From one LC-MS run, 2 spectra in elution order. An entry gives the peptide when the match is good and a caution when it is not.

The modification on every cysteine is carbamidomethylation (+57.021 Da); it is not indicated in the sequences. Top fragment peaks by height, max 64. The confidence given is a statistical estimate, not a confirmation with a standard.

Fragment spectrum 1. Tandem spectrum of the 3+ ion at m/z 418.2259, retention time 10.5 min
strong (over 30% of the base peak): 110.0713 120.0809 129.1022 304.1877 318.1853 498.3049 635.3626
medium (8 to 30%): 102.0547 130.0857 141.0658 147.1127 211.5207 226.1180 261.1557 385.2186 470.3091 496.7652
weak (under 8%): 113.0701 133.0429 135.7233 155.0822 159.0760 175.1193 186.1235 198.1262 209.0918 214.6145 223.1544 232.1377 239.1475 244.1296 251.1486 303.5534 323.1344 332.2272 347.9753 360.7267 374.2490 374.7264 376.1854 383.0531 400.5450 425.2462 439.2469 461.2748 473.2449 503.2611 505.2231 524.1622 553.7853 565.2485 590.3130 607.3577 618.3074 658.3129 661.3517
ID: not identified
Measured neutral mass: 1251.656 Da

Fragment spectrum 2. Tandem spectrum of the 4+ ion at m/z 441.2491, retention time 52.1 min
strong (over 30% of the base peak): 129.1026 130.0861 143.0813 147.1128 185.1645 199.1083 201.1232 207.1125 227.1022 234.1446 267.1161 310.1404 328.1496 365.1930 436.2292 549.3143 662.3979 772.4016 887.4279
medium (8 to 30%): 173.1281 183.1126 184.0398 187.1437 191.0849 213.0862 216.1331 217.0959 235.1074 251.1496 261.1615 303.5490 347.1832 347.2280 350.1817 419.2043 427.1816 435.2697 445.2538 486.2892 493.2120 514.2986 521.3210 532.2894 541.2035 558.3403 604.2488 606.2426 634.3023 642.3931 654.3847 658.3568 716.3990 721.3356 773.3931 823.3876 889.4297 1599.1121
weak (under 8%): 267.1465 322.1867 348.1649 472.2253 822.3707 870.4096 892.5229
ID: none found
Measured neutral mass: 1760.967 Da

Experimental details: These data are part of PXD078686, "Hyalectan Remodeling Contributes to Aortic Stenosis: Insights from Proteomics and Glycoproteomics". Sample organism: Homo sapiens. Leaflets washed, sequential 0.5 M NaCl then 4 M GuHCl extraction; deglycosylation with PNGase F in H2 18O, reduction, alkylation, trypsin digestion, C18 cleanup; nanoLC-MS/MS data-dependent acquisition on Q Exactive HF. Conditions of this sample: material: aortic valve leaflet; extract: 4 M guanidine hydrochloride extract (core matrisome), deglycosylated. Protease for the digest: trypsin. Spectra were recorded on Q Exactive HF using HCD fragmentation.